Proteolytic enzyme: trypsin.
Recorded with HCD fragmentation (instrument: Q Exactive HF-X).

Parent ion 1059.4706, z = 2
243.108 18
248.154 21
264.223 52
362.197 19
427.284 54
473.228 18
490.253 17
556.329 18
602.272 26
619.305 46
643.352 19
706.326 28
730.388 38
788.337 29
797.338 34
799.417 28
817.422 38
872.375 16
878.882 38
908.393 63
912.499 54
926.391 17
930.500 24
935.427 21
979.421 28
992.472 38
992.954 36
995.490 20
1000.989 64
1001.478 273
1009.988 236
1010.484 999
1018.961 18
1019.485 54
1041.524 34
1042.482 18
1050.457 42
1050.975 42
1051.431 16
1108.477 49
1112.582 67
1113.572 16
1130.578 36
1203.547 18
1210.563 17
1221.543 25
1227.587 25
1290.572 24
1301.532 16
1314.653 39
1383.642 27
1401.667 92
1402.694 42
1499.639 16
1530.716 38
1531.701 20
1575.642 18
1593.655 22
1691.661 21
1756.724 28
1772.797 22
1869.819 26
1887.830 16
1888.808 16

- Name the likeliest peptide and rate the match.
  #1 K(+4.03)DNQESSDAELS(+79.97)SSEYIK(+4.03), 0.95

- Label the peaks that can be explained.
  243.108	NQ internal
248.154	b2
264.223	y2
362.197	b3
427.284	y3
473.228	b4-NH3
490.253	b4
556.329	y4
602.272	b5-NH3
619.305	b5
643.352	y5
706.326	b6
730.388	y6
797.338	b15-H3PO4^2
799.417	y7-H3PO4
878.882	y15^2
908.393	b8
912.499	y8-H3PO4
935.427	b17-H3PO4^2
979.421	b9
992.472	y8-H2O
1010.484	y8
1041.524	y9-H3PO4
1050.457	prec-H2O^2
1050.975	prec-NH3^2
1108.477	b10
1112.582	y10-H3PO4
1203.547	b11-H2O
1210.563	y10
1221.543	b11
1227.587	y11-H3PO4
1290.572	b12-H3PO4
1314.653	y12-H3PO4
1401.667	y13-H3PO4
1499.639	y13
1530.716	y14-H3PO4
1593.655	b15-H3PO4
1691.661	b15
1756.724	y15
1772.797	y16-H3PO4
1869.819	b17-H3PO4
1887.830	y17-H3PO4

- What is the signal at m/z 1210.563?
  The ion y10 gives the peak at m/z 1210.563; it corresponds to the last 10 residues (AELSSSEYIK), charge 1+.

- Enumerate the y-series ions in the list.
  y2, y3, y4, y5, y6, y8, y10, y13 and y15.

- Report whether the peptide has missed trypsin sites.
  None were missed.